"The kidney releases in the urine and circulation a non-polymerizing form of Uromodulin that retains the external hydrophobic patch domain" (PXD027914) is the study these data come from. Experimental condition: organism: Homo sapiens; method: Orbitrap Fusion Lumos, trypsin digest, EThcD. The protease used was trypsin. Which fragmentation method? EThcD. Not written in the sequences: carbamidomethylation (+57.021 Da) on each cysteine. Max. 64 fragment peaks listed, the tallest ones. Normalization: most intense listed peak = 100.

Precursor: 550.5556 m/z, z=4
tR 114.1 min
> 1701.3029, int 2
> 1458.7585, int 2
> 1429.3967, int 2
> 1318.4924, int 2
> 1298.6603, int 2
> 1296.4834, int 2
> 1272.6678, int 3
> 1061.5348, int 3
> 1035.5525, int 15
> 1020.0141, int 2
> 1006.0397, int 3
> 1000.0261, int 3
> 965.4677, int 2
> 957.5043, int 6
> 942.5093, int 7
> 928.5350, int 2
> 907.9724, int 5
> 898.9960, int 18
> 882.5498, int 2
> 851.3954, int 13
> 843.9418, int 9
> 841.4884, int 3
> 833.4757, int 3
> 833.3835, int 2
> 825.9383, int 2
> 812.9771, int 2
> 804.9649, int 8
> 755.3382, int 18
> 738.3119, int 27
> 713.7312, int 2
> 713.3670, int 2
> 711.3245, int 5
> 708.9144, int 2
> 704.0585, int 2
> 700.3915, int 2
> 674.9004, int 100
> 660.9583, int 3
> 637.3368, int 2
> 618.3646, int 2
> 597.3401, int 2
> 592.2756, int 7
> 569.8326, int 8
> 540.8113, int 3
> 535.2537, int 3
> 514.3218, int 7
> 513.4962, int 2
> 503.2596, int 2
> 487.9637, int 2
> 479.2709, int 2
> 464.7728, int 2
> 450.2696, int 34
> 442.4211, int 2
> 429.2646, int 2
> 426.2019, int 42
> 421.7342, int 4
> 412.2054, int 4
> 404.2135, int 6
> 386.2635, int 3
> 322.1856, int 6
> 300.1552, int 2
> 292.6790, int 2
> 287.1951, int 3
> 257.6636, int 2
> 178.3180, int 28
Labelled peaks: 257.6636 -> z4^2; 287.1951 -> z2; 300.1552 -> b3; 322.1856 -> z5^2; 386.2635 -> z3; 404.2135 -> c4; 429.2646 -> y7^2; 450.2696 -> y12^3; 464.7728 -> z8^2; 487.9637 -> y13^3; 514.3218 -> z4; 535.2537 -> c5; 569.8326 -> y10^2; 592.2756 -> c6; 618.3646 -> z11^2; 674.9004 -> y12^2; 738.3119 -> b7; 755.3382 -> c7; 804.9649 -> z14^2; 812.9771 -> y14^2; 833.3835 -> b8-H2O; 833.4757 -> z15^2; 851.3954 -> b8; 898.9960 -> z16^2; 928.5350 -> z8; 942.5093 -> z17^2; 965.4677 -> c9; 1000.0261 -> z18^2; 1035.5525 -> c19^2; 1061.5348 -> b10; 1272.6678 -> c12; 1458.7585 -> c14
Ranking:
  IADSMGYIPLPPSVVEQVRK - high, 90%
Mods: none; Precursor error: +7.4 ppm; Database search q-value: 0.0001; Stretches of unproven order: I1-A2